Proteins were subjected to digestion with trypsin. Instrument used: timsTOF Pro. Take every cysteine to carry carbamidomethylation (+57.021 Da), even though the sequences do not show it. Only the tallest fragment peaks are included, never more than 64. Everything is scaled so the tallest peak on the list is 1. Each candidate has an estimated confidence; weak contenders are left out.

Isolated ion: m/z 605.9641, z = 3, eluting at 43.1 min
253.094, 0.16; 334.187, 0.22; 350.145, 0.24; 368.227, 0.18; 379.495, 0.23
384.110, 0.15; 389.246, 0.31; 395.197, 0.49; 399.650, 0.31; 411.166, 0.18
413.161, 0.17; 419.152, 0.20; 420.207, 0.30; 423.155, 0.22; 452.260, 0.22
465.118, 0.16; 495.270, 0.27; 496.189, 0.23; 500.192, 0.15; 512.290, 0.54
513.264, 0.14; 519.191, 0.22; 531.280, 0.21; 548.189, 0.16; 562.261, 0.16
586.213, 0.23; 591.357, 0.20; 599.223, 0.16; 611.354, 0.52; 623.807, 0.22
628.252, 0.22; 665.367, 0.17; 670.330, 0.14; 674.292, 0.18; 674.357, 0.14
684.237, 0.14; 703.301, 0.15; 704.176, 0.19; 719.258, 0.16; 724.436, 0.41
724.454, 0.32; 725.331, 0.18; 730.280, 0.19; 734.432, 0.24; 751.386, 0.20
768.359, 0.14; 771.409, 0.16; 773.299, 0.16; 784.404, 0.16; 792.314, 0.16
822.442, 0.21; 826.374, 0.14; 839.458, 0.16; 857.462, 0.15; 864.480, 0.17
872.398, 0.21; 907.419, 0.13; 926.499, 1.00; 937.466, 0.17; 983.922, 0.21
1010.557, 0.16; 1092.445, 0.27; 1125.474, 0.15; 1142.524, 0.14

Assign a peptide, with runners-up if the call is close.
HQM(+15.99)NTYVSDLVSLHR, 99%

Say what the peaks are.
512.290	y4
611.354	y5
724.454	y6
839.458	y7
926.499	y8
413.161	b3
628.252	b5
1092.445	b9
495.270	y4-NH3
822.442	y7-NH3
773.299	b6-H2O

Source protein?
Polypeptide N-acetylgalactosaminyltransferase (LOC115174037, A0A674DF14, Salmo trutta), residues 96 to 110.

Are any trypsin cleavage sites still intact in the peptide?
Count: 0.